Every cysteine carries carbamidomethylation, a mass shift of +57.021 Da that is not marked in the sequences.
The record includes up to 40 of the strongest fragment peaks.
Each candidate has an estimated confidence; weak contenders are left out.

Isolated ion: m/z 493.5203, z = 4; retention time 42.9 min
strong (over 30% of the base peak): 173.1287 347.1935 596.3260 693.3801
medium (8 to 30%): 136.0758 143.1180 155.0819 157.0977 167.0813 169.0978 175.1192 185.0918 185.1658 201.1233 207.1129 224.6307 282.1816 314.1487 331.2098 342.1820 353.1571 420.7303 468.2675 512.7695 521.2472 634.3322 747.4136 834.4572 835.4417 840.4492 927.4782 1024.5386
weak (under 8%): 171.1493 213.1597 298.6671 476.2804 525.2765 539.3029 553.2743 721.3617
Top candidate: TVNTHPALLPSFPGAHGVR, probability 99%
Elemental formula: C89H139N27O24; Mass error: +1.8 ppm; Intensity explained: 77%; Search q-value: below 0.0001; Order not shown by the fragments: T1-V2, N3-H5, P6-A7, G17-V18
Identified fragments:
175.1192 → y1+
331.2098 → y3+
468.2675 → y4+
539.3029 → y5+
596.3260 → y6+
298.6671 → y6++
693.3801 → y7+
347.1935 → y7++
840.4492 → y8+
420.7303 → y8++
927.4782 → y9+
1024.5386 → y10+
512.7695 → y10++
342.1820 → y10+++
201.1233 → b2+
553.2743 → b5+
721.3617 → b7+
173.1287 → a2+
525.2765 → a5+
155.0819 → internal-PG
157.0977 → internal-GV
167.0813 → internal-PS-H2O
169.0978 → internal-PA
185.0918 → internal-PS
282.1816 → internal-PAL
353.1571 → internal-NTH

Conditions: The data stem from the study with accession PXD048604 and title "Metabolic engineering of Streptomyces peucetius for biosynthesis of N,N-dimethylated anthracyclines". Species sampled: Streptomyces peucetius subsp. caesius. Enzymatic digestion was performed using trypsin. Note that the data were acquired on Q Exactive HF with HCD fragmentation.